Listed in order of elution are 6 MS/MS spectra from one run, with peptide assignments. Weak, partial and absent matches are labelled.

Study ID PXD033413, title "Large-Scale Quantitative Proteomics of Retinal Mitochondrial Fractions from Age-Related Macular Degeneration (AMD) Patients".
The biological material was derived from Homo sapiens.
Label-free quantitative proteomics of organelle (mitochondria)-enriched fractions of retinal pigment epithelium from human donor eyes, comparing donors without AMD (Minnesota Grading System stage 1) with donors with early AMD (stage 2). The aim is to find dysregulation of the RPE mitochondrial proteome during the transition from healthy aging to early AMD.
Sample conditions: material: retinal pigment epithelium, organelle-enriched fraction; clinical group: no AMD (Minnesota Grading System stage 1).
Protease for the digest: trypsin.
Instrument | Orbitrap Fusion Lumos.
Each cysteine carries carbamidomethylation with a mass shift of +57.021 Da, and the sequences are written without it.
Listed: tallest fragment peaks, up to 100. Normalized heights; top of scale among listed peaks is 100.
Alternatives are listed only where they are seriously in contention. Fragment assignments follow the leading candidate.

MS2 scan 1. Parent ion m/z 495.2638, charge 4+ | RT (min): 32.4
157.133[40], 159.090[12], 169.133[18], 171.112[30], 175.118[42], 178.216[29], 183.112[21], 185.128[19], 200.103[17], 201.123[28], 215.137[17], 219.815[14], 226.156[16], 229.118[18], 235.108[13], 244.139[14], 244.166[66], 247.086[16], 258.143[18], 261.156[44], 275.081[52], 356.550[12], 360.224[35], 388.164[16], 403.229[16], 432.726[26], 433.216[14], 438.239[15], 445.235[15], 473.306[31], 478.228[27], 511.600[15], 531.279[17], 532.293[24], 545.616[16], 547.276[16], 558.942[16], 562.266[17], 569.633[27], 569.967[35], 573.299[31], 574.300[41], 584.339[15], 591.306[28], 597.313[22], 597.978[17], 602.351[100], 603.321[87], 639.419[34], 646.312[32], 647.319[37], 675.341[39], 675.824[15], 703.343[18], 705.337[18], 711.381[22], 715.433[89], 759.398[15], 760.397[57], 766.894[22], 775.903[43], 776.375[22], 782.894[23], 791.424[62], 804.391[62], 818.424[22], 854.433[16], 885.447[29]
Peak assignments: no ion series assigned
Candidates: none found

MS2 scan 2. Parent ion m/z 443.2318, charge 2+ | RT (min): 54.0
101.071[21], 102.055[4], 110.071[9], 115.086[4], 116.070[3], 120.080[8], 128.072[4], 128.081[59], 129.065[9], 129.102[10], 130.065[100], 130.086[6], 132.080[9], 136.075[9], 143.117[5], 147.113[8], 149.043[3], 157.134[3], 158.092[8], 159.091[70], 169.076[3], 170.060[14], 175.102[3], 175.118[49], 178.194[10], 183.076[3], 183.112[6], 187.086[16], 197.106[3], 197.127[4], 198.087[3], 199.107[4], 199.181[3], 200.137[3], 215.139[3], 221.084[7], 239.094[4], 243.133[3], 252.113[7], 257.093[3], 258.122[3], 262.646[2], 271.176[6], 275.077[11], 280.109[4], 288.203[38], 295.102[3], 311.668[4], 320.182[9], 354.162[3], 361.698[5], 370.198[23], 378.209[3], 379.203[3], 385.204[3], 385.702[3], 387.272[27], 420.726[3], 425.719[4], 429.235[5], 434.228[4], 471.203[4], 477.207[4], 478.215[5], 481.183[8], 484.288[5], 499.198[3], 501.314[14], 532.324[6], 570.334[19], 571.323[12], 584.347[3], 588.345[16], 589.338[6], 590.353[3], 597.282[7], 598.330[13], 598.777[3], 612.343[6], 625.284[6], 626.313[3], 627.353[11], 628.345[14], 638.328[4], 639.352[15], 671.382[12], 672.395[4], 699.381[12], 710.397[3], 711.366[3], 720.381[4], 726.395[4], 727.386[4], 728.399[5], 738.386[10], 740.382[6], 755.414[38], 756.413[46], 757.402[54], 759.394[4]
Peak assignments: no ion series assigned
Candidates: unknown

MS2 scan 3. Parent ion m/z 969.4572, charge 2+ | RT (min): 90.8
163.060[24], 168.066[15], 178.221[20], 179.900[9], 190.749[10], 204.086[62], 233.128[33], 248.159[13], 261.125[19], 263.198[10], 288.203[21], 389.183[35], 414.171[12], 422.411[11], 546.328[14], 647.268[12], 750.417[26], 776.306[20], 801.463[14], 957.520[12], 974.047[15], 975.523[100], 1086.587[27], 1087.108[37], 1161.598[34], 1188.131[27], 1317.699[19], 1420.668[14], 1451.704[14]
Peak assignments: no ion series assigned
Candidates: unassigned

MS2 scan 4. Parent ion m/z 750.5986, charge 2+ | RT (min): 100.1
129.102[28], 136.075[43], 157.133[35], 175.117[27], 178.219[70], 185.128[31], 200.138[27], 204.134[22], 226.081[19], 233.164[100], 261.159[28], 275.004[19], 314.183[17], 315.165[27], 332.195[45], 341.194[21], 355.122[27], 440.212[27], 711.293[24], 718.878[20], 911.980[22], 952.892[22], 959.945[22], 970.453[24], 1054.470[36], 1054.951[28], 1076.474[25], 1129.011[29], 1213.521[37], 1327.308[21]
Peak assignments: no ion series assigned
Candidates: unknown

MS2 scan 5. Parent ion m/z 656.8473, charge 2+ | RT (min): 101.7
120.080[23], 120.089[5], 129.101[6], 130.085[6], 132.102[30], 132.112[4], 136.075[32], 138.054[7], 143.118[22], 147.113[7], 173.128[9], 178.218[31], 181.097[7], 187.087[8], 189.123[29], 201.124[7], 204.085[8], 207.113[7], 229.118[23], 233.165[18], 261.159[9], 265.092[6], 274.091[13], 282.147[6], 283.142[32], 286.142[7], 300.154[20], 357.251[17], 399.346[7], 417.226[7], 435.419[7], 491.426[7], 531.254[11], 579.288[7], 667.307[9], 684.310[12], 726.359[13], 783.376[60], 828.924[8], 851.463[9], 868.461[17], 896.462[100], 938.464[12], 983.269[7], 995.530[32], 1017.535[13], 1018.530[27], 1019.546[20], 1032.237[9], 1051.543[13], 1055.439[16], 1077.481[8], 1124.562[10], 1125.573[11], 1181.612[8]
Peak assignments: no ion series assigned
Candidates: unknown

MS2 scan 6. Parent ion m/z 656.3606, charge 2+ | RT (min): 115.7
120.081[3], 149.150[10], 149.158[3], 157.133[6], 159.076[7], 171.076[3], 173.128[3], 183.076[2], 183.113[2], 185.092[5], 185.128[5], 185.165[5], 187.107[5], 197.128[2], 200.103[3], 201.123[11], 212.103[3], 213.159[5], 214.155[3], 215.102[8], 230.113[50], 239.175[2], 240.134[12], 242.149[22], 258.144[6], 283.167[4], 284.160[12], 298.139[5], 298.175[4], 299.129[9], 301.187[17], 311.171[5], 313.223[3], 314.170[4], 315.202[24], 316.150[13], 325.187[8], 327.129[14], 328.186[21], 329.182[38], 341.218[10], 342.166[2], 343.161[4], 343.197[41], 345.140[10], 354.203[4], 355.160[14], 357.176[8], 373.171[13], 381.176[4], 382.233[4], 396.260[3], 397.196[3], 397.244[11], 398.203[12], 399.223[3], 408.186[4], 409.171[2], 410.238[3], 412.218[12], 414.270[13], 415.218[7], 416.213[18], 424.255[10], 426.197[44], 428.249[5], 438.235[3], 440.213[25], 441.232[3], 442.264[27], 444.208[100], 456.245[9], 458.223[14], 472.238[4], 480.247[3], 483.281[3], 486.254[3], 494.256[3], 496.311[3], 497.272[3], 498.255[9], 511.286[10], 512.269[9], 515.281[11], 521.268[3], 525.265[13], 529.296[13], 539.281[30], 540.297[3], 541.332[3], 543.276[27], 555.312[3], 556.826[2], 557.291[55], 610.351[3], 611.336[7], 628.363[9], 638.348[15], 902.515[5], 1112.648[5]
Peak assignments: no ion series assigned
Candidates: unknown